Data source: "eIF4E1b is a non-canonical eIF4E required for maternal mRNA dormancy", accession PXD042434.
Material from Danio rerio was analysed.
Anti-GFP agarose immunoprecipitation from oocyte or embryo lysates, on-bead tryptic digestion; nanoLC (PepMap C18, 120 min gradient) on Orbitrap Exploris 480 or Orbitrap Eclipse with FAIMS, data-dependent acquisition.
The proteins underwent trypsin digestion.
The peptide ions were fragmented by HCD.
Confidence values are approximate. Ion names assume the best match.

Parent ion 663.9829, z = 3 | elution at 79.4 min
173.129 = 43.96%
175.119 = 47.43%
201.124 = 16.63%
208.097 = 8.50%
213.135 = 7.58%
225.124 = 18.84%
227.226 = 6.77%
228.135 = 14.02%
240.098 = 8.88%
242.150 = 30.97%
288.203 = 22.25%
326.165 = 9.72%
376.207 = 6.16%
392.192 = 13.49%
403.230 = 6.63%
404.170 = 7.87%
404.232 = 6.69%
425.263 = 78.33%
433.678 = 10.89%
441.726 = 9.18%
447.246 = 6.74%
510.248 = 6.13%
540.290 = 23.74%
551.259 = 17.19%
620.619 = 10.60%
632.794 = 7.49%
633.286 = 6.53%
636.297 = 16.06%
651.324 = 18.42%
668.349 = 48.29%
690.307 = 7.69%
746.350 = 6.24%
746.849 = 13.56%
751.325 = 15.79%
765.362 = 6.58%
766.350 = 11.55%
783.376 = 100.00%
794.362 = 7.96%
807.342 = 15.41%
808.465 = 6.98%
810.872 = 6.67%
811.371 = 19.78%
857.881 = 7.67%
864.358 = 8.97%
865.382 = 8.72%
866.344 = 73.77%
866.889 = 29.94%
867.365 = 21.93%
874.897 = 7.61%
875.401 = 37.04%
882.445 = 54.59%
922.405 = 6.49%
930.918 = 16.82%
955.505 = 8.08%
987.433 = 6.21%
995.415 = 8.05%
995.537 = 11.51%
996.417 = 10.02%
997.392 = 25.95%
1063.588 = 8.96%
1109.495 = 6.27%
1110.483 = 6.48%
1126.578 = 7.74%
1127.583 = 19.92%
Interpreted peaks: {"y_1": 175.119, "y_2": 288.203, "y_3": 425.263, "y_3^2": 213.135, "y_4": 540.290, "y_5": 668.349, "y_6": 783.376, "y_6^2": 392.192, "y_7": 882.445, "y_7^2": 441.726, "y_8": 995.537, "y_9": 1126.578, "y_12^2": 746.350, "y_13^2": 810.872, "y_14^2": 874.897, "b_2": 242.150, "b_8": 995.415, "y_5-NH3": 651.324, "y_5-NH3^2": 326.165, "y_6-H2O": 765.362, "y_6-NH3": 766.350, "b_2-NH3": 225.124, "b_8 isotope": 996.417}
Proposed sequence: LQQELDDMLVDQDHLR, carrying a sodium ion in place of a proton (+21.982 Da) at an undetermined site 90%
Measured neutral mass: 1988.927 Da